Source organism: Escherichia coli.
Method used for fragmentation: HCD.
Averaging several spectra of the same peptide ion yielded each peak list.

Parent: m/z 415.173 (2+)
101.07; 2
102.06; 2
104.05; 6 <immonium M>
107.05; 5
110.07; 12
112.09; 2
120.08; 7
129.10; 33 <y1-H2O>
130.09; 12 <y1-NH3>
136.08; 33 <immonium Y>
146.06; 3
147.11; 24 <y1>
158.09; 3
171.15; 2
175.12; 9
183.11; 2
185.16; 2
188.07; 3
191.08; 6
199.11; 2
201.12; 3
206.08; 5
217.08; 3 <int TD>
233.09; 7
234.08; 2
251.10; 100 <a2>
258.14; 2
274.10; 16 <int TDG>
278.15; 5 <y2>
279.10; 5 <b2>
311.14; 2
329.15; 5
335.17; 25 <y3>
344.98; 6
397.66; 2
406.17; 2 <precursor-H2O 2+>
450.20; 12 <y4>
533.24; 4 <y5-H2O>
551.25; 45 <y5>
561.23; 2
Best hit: DYTDGMK [firm, 99%]
Modifications: none | Elemental formula: C34H52N8O14S | Calculated mass: 828.3324 Da | Share of listed intensity explained: 77% | Cleavages seen: 5 of 6 | Protein match: Fumarate reductase iron-sulfur subunit (frdB, P0AC47) | Position in protein: 84-90 | Protein's organism: Escherichia coli | Residues the ladder does not order: D1-Y2